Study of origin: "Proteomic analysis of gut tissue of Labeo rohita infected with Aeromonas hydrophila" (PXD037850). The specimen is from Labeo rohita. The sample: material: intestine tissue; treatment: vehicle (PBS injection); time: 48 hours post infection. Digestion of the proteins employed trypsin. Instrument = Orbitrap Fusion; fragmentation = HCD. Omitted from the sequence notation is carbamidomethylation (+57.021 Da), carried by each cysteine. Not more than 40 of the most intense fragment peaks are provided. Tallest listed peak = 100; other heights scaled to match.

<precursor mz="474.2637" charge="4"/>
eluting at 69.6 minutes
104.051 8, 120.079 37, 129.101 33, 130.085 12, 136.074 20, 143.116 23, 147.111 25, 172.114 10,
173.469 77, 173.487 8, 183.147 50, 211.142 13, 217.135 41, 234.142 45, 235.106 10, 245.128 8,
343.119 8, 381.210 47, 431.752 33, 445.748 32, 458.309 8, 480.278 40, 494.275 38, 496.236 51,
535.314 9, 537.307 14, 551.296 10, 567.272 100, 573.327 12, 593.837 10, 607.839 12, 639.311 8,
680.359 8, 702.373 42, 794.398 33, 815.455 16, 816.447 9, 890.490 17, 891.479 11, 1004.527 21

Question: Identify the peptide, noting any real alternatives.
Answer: KLDKEYLPIGGLADFSK
Confidence: 99%

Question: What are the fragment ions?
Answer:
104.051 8 ?, 120.079 37 imm. F, 129.101 33 y1-H2O, 130.085 12 y1-NH3, 136.074 20 imm. Y, 143.116 23 ?, 147.111 25 y1, 172.114 10 ?,
173.469 77 ?, 173.487 8 ?, 183.147 50 LP-CO internal, 211.142 13 LP internal, 217.135 41 ?, 234.142 45 y2, 235.106 10 FS internal, 245.128 8 ?,
343.119 8 ?, 381.210 47 y3, 431.752 33 ?, 445.748 32 b7^2, 458.309 8 ?, 480.278 40 ?, 494.275 38 b8^2, 496.236 51 y4,
535.314 9 ?, 537.307 14 ?, 551.296 10 ?, 567.272 100 y5, 573.327 12 ?, 593.837 10 ?, 607.839 12 b11^2, 639.311 8 ?,
680.359 8 y6, 702.373 42 ?, 794.398 33 y8, 815.455 16 ?, 816.447 9 ?, 890.490 17 b7, 891.479 11 ?, 1004.527 21 y10